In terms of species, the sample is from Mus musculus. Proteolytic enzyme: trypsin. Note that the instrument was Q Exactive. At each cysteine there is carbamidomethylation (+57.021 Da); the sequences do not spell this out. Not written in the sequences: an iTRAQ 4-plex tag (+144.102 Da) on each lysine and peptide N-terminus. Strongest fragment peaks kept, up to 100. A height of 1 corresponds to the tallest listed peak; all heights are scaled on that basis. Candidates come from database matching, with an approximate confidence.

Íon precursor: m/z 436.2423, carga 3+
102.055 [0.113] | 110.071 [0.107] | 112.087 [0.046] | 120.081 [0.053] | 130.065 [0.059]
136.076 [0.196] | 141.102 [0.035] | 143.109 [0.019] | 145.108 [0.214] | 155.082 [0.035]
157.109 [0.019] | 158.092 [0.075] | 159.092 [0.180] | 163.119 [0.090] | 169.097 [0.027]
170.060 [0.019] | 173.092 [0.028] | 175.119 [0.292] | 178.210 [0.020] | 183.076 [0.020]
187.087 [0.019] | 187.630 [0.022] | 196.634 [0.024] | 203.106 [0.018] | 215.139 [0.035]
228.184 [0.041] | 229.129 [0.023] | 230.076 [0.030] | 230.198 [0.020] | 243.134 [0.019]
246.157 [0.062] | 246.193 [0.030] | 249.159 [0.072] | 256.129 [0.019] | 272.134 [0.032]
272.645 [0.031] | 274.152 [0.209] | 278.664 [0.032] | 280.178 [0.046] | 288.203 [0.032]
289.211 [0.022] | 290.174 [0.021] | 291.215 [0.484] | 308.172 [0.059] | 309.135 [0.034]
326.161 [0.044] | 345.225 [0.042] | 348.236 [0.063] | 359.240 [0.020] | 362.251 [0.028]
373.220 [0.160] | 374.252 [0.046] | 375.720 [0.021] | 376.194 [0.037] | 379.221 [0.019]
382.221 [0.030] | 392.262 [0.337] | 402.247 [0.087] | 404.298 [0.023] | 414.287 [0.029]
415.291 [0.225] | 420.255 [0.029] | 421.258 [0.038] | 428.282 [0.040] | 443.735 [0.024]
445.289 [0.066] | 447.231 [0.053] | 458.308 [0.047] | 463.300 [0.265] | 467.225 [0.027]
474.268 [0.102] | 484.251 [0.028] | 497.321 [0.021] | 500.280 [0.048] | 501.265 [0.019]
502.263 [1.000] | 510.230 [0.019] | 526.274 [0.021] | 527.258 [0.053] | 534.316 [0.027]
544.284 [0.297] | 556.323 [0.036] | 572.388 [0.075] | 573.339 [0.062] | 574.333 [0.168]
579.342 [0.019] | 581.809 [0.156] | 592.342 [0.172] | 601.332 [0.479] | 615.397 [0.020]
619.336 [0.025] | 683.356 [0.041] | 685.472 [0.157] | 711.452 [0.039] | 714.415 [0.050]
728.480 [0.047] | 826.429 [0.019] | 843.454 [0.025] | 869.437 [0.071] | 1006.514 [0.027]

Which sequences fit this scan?
YLWRPASNR [very high, 99%]

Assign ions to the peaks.
112.087	imm R-NH3
136.076	imm Y
145.108	whole tag
157.109	y1-H2O+
158.092	y1-NH3+
159.092	imm W
175.119	y1+
256.129	int. PAS
272.134	y2-NH3+
272.645	y5++
280.178	a1+
308.172	b1+
373.220	b4-H2O++
376.194	y3+
382.221	b4++
421.258	b2+
443.735	y7++
447.231	y4+
500.280	y8++
501.265	b7-NH3++
526.274	y5-H2O+
527.258	y5-NH3+
544.284	y5+
579.342	a3+
683.356	y6-NH3+
843.454	b5-NH3+
869.437	y7-NH3+

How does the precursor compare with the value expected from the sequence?
By calculation the m/z is 436.2427, which means an error of -1.0 ppm.